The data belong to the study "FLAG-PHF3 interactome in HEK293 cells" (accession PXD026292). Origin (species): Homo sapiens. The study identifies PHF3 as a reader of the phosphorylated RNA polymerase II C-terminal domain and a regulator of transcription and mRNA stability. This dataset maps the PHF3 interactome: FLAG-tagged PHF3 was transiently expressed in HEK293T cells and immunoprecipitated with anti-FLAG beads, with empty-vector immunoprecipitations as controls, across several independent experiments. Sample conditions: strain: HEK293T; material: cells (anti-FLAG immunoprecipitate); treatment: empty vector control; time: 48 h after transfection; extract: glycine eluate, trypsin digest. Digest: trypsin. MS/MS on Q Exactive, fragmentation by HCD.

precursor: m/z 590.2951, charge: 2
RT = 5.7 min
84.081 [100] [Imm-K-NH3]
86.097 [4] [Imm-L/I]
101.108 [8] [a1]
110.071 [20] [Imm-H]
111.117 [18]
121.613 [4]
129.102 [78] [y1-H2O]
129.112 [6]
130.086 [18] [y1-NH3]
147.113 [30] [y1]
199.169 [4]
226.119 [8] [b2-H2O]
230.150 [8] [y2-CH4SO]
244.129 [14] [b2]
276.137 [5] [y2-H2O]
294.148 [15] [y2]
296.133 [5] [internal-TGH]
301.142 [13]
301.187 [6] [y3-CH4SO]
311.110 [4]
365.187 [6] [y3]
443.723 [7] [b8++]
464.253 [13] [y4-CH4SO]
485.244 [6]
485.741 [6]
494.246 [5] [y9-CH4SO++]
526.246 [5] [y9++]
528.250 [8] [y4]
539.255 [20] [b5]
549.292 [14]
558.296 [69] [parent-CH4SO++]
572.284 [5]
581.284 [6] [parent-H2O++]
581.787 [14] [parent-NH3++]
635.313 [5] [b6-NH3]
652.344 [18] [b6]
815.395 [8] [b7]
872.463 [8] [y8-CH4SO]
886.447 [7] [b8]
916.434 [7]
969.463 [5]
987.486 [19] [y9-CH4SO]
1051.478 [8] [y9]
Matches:
1. KDTGHIYAM[Oxidation]K, 99%
PTMs: oxidation on M9
Chemical formula: C51H82N14O16S
Monoisotopic mass: 1178.5754 Da
Precursor mass error: +0.2 ppm
Share of listed intensity explained: 86%
Bond coverage: 7 of 9
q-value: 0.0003
Protein's organism: Homo sapiens